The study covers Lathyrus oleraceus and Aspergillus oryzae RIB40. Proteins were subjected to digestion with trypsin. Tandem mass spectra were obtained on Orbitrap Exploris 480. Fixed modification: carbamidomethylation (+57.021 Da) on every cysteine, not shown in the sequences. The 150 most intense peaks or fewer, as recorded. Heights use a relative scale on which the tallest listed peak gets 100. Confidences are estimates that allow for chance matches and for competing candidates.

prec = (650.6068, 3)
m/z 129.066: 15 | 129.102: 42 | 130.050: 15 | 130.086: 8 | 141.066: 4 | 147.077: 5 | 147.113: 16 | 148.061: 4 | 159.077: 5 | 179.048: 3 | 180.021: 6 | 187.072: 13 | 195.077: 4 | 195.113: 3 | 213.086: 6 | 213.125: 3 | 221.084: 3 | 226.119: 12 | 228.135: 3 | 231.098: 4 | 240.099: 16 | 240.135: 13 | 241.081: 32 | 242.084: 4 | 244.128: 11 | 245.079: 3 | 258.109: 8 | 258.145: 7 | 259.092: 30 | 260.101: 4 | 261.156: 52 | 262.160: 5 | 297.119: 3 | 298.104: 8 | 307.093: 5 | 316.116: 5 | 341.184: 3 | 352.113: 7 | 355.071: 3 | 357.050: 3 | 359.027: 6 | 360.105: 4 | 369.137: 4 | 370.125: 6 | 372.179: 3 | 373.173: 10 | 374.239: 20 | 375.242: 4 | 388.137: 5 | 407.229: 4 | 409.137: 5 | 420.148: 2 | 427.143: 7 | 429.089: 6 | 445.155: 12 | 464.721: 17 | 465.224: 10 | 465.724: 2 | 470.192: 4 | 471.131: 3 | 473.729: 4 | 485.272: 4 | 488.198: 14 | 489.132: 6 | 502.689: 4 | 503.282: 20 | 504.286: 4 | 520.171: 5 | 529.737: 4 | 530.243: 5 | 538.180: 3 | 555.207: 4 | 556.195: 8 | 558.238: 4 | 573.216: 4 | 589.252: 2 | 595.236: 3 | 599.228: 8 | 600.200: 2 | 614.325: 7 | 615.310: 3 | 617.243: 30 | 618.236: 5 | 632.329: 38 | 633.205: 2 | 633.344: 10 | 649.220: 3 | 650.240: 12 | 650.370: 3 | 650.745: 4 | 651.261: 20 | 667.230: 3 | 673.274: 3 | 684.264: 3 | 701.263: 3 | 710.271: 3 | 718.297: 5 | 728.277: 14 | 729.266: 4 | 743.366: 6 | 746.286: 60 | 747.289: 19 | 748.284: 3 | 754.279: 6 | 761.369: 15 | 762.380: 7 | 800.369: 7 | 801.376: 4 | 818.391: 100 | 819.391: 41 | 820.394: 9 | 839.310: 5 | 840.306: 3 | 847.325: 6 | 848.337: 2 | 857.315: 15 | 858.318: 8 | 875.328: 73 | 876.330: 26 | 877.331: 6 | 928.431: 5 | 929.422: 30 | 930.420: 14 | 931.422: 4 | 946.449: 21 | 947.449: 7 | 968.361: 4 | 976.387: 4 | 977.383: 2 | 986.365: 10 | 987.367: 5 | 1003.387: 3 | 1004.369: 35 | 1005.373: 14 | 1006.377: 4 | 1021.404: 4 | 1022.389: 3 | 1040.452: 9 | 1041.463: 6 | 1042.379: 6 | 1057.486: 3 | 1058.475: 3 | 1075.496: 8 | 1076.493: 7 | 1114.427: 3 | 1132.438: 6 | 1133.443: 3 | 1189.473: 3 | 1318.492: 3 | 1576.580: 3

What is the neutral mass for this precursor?
Take the m/z, subtract 1.00728, multiply what remains by 3, and you get 1948.799 Da.

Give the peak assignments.
* 818.391 = y7
* 875.328 = b7
* 746.286 = b6
* 261.156 = y2
* 129.102 = y1-H2O
* 819.391 = y7 13C
* 632.329 = y5
* 1004.369 = b8
* 241.081 = EE-H2O internal
* 929.422 = y8-NH3
* 617.243 = b5
* 259.092 = EE internal
* 876.330 = b7 13C
* 946.449 = y8
* 503.282 = y4
* 374.239 = y3
* 747.289 = b6 13C
* 464.721 = y8-H2O²⁺
* 147.113 = y1
* 240.099 = EQ-H2O internal
* 761.369 = y6
* 857.315 = b7-H2O
* 488.198 = b4
* 1005.373 = b8 13C
* 930.420 = y8-NH3 13C
* 728.277 = b6-H2O
* 187.072 = GE internal
* 240.135 = b2-H2O
* 445.155 = GEEE internal
* 244.128 = y2-NH3
* 465.224 = y8-H2O²⁺ 13C
* 986.365 = b8-H2O
* 373.173 = b3
* 820.394 = y7 13C2
* 298.104 = GEE-H2O internal
* 599.228 = b5-H2O
* 858.318 = b7-H2O 13C
* 130.086 = y1-NH3
* 258.109 = EQ internal
* 1075.496 = y9
* 947.449 = y8 13C
* 1076.493 = y9 13C
* 258.145 = b2
* 877.331 = b7 13C2
* 370.125 = EEE-H2O internal
* 743.366 = y6-H2O
* 1132.438 = b9
* 316.116 = GEE internal
* 987.367 = b8-H2O 13C
* 262.160 = y2 13C
* 159.077 = GE-CO internal
* 388.137 = EEE internal
* 530.243 = y9-NH3²⁺ 13C
* 928.431 = y8-H2O
* 502.689 = b8²⁺
* 729.266 = b6-NH3
* 931.422 = y8-NH3 13C2
* 1006.377 = b8 13C2
* 504.286 = y4 13C
* 231.098 = EE-CO internal
* 360.105 = EDD internal
* 529.737 = y9-NH3²⁺
* 473.729 = y8²⁺
* 242.084 = EE-H2O internal 13C
* 485.272 = y4-H2O
* 470.192 = b4-H2O
* 375.242 = y3 13C
* 1133.443 = b9 13C
* 1057.486 = y9-H2O
* 1576.580 = b13
* 1318.492 = b11
* 228.135 = IN internal
* 595.236 = b10²⁺
* 1058.475 = y9-NH3
* 245.079 = ED internal
* 372.179 = y6-H2O²⁺
* 1114.427 = b9-H2O
* 465.724 = y8-H2O²⁺ 13C2
* 589.252 = a5

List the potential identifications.
KEDDEEEEQGEEEINK - very high

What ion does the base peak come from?
m/z: 818.391 | Ion: y7 | Description: the last 7 residues (GEEEINK), charge 1+

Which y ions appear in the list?
y1, y2, y3, y4, y5, y6, y7, y8 and y9.

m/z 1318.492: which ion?
Peak at m/z 1318.492, assigned b11: the first 11 residues (KEDDEEEEQGE), charge 1+.